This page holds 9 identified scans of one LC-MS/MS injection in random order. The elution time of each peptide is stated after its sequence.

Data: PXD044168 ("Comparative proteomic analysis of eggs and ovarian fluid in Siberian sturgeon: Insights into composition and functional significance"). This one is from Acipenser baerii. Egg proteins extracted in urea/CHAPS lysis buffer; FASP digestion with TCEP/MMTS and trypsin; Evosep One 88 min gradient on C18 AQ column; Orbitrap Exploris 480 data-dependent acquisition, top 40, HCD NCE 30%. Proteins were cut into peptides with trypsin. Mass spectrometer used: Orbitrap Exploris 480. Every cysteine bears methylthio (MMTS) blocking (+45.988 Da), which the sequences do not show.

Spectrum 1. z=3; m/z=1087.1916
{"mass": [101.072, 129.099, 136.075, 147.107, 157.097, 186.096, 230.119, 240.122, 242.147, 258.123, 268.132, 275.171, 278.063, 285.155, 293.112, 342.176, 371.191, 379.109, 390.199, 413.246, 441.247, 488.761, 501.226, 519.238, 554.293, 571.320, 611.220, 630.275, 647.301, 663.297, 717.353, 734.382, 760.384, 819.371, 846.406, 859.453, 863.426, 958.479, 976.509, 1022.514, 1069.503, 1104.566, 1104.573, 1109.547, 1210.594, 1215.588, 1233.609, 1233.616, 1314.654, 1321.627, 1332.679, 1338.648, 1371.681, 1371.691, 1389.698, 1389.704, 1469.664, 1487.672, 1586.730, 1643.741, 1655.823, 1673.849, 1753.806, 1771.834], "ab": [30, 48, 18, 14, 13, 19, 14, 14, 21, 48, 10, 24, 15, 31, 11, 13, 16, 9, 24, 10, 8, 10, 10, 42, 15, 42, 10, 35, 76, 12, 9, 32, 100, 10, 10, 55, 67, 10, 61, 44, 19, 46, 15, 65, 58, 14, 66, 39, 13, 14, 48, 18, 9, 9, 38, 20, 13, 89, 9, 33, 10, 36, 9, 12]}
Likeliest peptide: KTQNVYELQEVGVQGVCQTSYVIQEDQK
Match confidence: 99%
Next best: nothing close
Marked peaks: 101.07 imm(Q); 136.08 imm(Y); 157.10 VG internal; 275.17 y2; 278.06 CQ internal; 285.16 GVQ internal; 293.11 YE internal; 342.18 QNV internal; 371.19 ELQ internal; 379.11 CQT internal; 390.20 y3; 488.76 b8++; 501.23 y4-H2O; 519.24 y4; 554.29 b5-NH3; 571.32 b5; 630.28 y5-NH3; 647.30 y5; 717.35 b6-NH3; 734.38 b6; 760.38 y6; 846.41 b7-NH3; 859.45 y7; 863.43 b7; 976.51 b8; 1022.51 y8; 1069.50 y19-H2O++; 1104.57 b9; 1109.55 y9; 1210.59 y10; 1233.61 b10; 1321.63 y11-NH3; 1332.68 b11; 1338.65 y11; 1371.69 b12-H2O; 1389.70 b12; 1586.73 y13; 1643.74 y14; 1673.85 b15
Eluted at 66.6 min

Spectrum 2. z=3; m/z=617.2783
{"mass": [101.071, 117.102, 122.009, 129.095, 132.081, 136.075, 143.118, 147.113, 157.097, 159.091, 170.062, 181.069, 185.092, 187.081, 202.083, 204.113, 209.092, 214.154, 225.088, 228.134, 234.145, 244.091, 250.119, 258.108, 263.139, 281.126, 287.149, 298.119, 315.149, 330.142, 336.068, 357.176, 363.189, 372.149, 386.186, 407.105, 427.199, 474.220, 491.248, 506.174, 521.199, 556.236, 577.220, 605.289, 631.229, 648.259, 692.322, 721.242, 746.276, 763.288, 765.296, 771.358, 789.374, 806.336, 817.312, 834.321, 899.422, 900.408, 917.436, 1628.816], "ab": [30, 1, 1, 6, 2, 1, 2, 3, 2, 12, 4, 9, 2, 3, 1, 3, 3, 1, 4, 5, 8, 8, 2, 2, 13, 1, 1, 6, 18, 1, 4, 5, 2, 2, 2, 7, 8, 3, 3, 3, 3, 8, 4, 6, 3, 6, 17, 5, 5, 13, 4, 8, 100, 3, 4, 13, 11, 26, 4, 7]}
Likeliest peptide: WQICADAVQPSNQESK
Match confidence: 99%
Next best: nothing close
Marked peaks: 101.07 imm(Q); 147.11 y1; 157.10 PS-CO internal; 159.09 imm(W); 185.09 PS internal; 202.08 SN internal; 228.13 VQ internal; 234.15 y2; 258.11 QE internal; 287.15 a2; 298.12 b2-NH3; 315.15 b2; 330.14 SNQ internal; 336.07 CAD internal; 357.18 ADAV internal; 363.19 y3; 372.15 NQE internal; 386.19 y7-H2O++; 407.11 CADA internal; 474.22 y4-NH3; 491.25 y4; 556.24 PSNQE internal; 577.22 b4; 605.29 y5; 631.23 b5-NH3; 648.26 b5; 692.32 y6; 746.28 b6-NH3; 763.29 b6; 771.36 y7-H2O; 789.37 y7; 806.34 a7; 817.31 b7-NH3; 834.32 b7; 899.42 y8-H2O; 900.41 y8-NH3; 917.44 y8
Eluted at 52.6 min

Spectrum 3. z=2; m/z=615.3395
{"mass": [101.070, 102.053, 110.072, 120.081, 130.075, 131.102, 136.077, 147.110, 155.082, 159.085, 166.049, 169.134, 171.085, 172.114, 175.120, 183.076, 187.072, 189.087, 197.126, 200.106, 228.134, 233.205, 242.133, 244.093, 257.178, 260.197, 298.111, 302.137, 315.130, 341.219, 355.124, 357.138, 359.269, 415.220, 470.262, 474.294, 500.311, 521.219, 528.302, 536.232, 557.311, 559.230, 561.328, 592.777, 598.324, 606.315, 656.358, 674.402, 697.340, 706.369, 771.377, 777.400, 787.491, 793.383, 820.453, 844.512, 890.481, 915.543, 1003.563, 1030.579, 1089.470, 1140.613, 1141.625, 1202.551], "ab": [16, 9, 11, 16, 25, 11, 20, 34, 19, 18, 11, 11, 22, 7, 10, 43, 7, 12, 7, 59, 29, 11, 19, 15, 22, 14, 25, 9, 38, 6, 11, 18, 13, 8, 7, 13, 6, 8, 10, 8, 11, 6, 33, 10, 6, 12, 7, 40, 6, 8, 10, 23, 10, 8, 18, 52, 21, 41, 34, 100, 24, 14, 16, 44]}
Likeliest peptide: AQDAGLLSDVIK
Match confidence: 99%
Next best: nothing close
Marked peaks: 101.07 imm(Q); 147.11 y1; 183.08 b2-NH3; 187.07 DA internal; 200.11 b2; 244.09 QD internal; 260.20 y2; 302.14 SDV internal; 315.13 b3; 359.27 y3; 415.22 LSDV internal; 474.29 y4; 561.33 y5; 674.40 y6; 787.49 y7; 844.51 y8; 915.54 y9; 1030.58 y10; 1140.61 y11-H2O; 1141.63 y11-NH3
Eluted at 55.6 min

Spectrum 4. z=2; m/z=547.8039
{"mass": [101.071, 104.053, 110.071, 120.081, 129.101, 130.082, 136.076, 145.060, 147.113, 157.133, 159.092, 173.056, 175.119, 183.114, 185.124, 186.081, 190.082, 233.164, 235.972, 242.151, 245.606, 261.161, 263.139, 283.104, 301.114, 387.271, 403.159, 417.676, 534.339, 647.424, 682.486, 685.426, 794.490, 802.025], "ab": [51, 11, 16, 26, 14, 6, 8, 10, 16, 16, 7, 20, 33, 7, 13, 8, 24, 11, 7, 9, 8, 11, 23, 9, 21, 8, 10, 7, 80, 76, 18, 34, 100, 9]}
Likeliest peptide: DGQFIFLVR
Match confidence: 99%
Next best: nothing close
Marked peaks: 101.07 imm(Q); 120.08 imm(F); 145.06 a2; 173.06 b2; 175.12 y1; 233.16 FI-CO internal; 261.16 FI internal; 283.10 b3-H2O; 301.11 b3; 387.27 y3; 534.34 y4; 647.42 y5; 794.49 y6
Eluted at 71.5 min

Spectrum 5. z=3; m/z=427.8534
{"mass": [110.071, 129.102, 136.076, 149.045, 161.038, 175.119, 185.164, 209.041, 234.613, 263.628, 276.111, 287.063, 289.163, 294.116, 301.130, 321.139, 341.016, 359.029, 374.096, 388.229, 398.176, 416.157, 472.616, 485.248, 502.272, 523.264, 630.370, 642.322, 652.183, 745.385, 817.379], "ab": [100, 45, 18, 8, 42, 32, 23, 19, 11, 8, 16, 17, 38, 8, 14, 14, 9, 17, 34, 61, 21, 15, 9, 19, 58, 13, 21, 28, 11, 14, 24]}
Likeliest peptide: SCHYDKNVNR
Match confidence: 99%
Next best: nothing close
Marked peaks: 110.07 imm(H); 136.08 imm(Y); 175.12 y1; 209.04 a2; 287.06 CH internal; 289.16 y2; 301.13 HY internal; 374.10 b3; 388.23 y3; 416.16 HYD internal; 485.25 y4-NH3; 502.27 y4; 523.26 y8++; 630.37 y5; 652.18 b5; 745.39 y6
Eluted at 6.4 min

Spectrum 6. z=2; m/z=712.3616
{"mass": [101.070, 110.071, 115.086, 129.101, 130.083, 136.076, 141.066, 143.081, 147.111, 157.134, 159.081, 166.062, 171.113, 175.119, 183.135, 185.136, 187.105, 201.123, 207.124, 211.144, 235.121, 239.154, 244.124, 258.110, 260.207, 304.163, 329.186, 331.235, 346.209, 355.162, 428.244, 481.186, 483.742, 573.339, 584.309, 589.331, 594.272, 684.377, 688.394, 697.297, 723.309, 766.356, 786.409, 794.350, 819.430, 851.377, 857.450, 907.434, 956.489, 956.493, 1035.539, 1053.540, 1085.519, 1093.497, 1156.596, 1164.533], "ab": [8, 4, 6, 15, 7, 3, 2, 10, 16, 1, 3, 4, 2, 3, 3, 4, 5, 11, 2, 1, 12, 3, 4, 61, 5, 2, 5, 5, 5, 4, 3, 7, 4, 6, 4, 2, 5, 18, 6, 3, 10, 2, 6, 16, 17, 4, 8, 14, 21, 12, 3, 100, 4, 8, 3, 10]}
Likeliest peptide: AADIPHMDIEALK
Match confidence: 90%
Next best: nothing close
Marked peaks: 110.07 imm(H); 115.09 a2; 129.10 y1-H2O; 143.08 b2; 147.11 y1; 207.12 PH-CO internal; 211.14 IP internal; 235.12 PH internal; 258.11 b3; 331.24 y3; 481.19 PHMD internal; 594.27 PHMDI internal; 688.39 y6; 723.31 PHMDIE internal; 819.43 y7; 851.38 b8; 956.49 y8; 1035.54 y9-H2O; 1053.54 y9; 1093.50 b10; 1164.53 b11
Eluted at 47.9 min

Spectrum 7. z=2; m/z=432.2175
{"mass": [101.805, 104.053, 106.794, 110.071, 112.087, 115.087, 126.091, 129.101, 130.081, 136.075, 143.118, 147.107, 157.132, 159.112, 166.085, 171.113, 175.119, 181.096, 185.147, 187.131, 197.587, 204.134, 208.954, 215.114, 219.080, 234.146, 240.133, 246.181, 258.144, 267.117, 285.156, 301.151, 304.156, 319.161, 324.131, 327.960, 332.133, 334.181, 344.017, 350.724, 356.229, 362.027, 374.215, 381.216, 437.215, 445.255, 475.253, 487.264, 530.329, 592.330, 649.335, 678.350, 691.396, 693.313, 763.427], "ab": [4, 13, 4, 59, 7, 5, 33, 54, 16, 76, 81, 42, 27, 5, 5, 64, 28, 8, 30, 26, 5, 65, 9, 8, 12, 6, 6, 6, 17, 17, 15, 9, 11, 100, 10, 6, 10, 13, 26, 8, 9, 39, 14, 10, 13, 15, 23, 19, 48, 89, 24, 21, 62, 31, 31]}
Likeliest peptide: GISMGVDGK
Match confidence: 98%
Next best: nothing close
Marked peaks: 104.05 imm(M); 129.10 y1-H2O; 143.12 a2; 171.11 b2; 204.13 y2; 240.13 b3-H2O; 258.14 b3; 301.15 y3-H2O; 319.16 y3; 475.25 y5
Eluted at 14.9 min

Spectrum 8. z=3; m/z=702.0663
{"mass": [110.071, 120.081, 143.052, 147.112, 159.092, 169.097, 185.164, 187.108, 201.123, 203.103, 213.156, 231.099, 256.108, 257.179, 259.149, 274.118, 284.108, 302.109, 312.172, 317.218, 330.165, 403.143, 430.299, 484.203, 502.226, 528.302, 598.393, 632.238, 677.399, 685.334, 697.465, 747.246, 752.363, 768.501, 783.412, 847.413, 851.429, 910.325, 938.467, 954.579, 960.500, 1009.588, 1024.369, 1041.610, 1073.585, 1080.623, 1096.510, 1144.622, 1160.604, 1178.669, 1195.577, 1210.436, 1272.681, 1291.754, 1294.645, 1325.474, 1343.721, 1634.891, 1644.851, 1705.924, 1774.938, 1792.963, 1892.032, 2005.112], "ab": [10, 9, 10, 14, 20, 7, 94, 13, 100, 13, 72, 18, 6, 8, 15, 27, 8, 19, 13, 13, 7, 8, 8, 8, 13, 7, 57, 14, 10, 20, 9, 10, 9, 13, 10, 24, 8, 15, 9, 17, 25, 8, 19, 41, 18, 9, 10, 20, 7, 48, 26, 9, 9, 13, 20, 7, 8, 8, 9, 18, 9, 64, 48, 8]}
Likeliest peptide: VLVSAEDVLHSWAVPALGIK
Match confidence: 99%
Next best: nothing close
Marked peaks: 110.07 imm(H); 147.11 y1; 159.09 imm(W); 169.10 PA internal; 185.16 a2; 187.11 VS internal; 256.11 SW-H2O internal; 274.12 SW internal; 317.22 y3; 403.14 SAED internal; 430.30 y4; 598.39 y6; 697.47 y7; 768.50 y8; 954.58 y9; 1041.61 y10; 1178.67 y11; 1291.75 y12; 1634.89 y15; 1705.92 y16; 1774.94 y17-H2O; 1792.96 y17; 1892.03 y18; 2005.11 y19
Probably mixed in: DITETEAAQALLTAM(ox)HLMK (3+), giving 330.17 b3; 847.41 y7; 960.50 y8; 1073.59 y9; 1144.62 y10; 1272.68 y11; 1343.72 y12; 1644.85 y15
Eluted at 85.4 min

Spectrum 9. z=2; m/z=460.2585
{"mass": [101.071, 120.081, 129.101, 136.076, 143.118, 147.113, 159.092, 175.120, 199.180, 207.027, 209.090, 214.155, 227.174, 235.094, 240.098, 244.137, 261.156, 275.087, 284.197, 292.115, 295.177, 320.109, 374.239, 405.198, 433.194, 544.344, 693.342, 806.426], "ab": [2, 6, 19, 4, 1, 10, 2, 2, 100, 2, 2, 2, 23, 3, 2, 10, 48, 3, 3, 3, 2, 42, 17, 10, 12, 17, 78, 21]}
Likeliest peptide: LLCGLINK
Match confidence: 95%
Next best: nothing close
Marked peaks: 129.10 y1-H2O; 147.11 y1; 199.18 a2; 207.03 CG internal; 227.17 b2; 261.16 y2; 284.20 GLI internal; 320.11 LCG internal; 374.24 y3; 405.20 a4; 433.19 b4; 544.34 y5; 693.34 y6; 806.43 y7
Eluted at 62.6 min